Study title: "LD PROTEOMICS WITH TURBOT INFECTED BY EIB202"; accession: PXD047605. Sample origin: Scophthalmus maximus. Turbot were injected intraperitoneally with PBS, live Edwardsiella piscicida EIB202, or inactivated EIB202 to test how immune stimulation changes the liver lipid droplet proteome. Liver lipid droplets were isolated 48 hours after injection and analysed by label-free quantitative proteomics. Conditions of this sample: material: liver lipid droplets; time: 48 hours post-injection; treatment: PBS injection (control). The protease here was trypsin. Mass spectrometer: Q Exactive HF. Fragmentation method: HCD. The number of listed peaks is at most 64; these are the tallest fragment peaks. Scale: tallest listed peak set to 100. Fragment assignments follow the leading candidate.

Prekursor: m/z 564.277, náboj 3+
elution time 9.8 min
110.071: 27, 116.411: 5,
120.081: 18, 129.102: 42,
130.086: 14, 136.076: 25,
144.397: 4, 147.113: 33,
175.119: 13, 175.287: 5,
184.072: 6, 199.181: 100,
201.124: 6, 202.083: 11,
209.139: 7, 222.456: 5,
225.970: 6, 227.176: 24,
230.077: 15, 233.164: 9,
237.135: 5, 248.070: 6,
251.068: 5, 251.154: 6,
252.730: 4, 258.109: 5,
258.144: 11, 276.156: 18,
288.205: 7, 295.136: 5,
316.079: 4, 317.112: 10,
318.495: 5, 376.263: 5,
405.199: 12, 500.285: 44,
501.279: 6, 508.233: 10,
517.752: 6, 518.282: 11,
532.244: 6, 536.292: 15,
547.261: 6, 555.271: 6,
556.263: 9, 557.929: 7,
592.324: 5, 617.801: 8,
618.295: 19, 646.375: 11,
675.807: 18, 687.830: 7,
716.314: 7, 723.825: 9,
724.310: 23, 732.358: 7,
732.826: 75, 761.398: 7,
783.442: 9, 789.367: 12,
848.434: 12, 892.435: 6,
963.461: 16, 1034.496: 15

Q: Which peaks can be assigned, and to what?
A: {"y1 +K": 147.113, "y2 +E": 276.156, "y3 +E": 405.199, "y4 +I": 518.282, "y5 +K": 646.375, "y6 +D": 761.398, "y7 +S": 848.434, "y8 +N(deam)": 963.461, "y9 +A": 1034.496, "y9(2+)": 517.752, "y11(2+) +SN": 618.295, "y12(2+) +D": 675.807, "y13(2+) +N": 732.826, "y14(2+) +I": 789.367, "b2 +LI": 227.176, "y1-18": 129.102, "y1-17": 130.086, "y2-18": 258.144, "y13-18(2+)": 723.825, "y13-17(2+)": 724.310, "a2": 199.181, "internal-SN-18": 184.072, "internal-SN": 202.083, "internal-ND": 230.077}

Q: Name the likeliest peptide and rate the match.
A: LINDSNAN(deam)SDKIEEK (99%)

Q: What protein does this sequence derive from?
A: Spectrin beta chain (F2P81_008765, A0A6A4T577), residues 1296 to 1310; number of other genes with the same peptide: 2.

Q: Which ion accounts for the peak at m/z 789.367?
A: Assignment for m/z 789.367: y14(2+), i.e. the last 14 residues (INDSNANSDKIEEK), charge 2+.

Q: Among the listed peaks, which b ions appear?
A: b2.

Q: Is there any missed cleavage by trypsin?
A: The missed-cleavage count is 1, with no cut after K11.